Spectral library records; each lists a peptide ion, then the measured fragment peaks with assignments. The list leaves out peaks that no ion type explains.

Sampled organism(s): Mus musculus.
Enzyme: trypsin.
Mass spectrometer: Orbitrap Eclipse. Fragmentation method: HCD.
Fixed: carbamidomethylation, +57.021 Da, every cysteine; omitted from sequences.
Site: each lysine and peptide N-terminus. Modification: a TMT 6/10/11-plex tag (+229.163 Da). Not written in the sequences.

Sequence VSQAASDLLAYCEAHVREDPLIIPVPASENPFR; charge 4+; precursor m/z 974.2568
110.071 10 Imm-H
136.076 12 Imm-Y
175.119 8 y1+
183.149 8 int. PL-CO
211.144 10 int. PL
230.170 63 whole tag
301.244 10 a1+
329.239 17 b1+
385.172 7 int. PASE
402.213 14 y3-NH3+
419.240 14 y3+
459.227 11 y8++
499.214 9 int. PASEN
516.257 8 y4-NH3+
533.283 17 y4+
544.331 26 b3+
615.368 43 b4+
686.403 14 b5+
749.357 15 y6+
773.435 7 b6+
782.385 8 b19+++
782.718 15 b19+++ iso1
820.394 13 y7+
888.461 93 b7+
917.446 74 y8+
1001.545 39 b8+
1113.567 100 y10+
1173.071 17 b19++
1173.573 34 b19++ iso1
1185.665 13 b10+
1226.650 10 y11+
1264.644 12 y22-H2O++
1549.870 9 y14+
1550.872 16 y14+ iso1
Match probability: 0.99

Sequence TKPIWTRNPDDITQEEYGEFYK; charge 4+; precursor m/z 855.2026
120.081 22 Imm-F
136.076 64 Imm-Y
187.071 7 int. GE
221.092 7 int. YG
230.113 9 int. TQ
230.170 100 whole tag
328.113 7 int. PDD
331.218 11 b1+
344.741 8 b2++
376.275 88 y1+
449.809 8 b4++
539.338 61 y2+
556.659 8 b10+++
556.993 10 b10+++ iso1
595.001 38 b11+++
595.335 48 b11+++ iso1
686.407 35 y3+
688.475 10 b2+
719.931 6 b8-NH3++
720.432 7 b8-NH3++ iso1
815.445 9 y4+
834.484 9 b10++
834.986 12 b10++ iso1
872.470 29 y5+
883.489 6 b11-NH3++
883.987 10 b11-NH3++ iso1
891.997 37 b11++
892.499 60 b11++ iso1
990.057 7 b13-H2O++
990.560 13 b13-H2O++ iso1
1035.532 12 y6+
Match probability: 0.99